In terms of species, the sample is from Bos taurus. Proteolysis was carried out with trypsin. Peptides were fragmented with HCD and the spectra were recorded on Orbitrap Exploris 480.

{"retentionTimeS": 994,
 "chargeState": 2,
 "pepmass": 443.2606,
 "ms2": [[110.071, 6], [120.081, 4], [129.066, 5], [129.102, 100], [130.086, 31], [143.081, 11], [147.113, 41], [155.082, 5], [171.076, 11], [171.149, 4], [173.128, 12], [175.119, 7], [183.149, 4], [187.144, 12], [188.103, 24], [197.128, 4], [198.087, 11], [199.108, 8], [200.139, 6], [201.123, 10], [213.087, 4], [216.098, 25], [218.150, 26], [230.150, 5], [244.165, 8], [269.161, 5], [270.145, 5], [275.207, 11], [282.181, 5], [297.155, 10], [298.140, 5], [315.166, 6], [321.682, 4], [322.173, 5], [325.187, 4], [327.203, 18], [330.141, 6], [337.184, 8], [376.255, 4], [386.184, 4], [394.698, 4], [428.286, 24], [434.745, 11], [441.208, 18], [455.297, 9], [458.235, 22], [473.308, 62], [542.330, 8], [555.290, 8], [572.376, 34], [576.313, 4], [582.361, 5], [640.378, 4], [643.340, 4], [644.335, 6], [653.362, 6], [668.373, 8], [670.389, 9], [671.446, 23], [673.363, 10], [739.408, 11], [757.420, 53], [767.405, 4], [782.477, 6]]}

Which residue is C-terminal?
K = lysine.

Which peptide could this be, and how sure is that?
1. KSQNPLAK, 99%

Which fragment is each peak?
129.10 y1-H2O, 130.09 y1-NH3, 147.11 y1, 199.11 b2-NH3, 200.14 y2-H2O, 201.12 y2-NH3, 218.15 y2, 282.18 internal PLA, 325.19 internal NPL, 330.14 internal SQN, 428.29 y4, 434.75 precursor-NH3^2, 441.21 b4-NH3, 458.24 b4, 542.33 y5, 555.29 b5, 640.38 a6, 653.36 y6-NH3, 668.37 b6, 670.39 y6, 739.41 b7, 757.42 y7